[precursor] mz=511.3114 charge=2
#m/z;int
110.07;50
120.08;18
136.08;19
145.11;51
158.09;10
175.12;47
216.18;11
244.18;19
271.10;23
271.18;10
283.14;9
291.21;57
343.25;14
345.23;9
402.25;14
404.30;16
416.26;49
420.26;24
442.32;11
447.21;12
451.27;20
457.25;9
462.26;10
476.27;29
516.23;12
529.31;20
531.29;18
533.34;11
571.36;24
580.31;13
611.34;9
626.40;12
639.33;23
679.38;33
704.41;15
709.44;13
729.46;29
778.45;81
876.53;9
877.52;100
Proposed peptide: [iTRAQ4plex]-VVVEYLR
Probability correct: 99%
Molecular formula: C45[13C]3H80N11[15N]O12; Theoretical neutral mass: 1020.6090 Da; Matched intensity: 38%; Cleavages seen: 5 of 6; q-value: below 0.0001; Protein: Exocyst complex component 3 (Exoc3, Q6KAR6); Organism: Mus musculus; Observed mass: 1020.608 Da; Order not shown by the fragments: Y5-L6
Peaks accounted for: imm Y 136.08; whole tag 145.11; y1-NH3 158.09; y1 175.12; a1 216.18; b1 244.18; y2-NH3 271.18; b2 343.25; b3 442.32; y3 451.27; b4 571.36; y4 580.31; y5 679.38; y6 778.45

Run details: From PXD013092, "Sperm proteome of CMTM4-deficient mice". Species: Mus musculus. Recorded for this sample: material: sperm; itraq mix: Cmtm4 knockout and wild type. Protein digestion was performed with trypsin. Instrument = Q Exactive.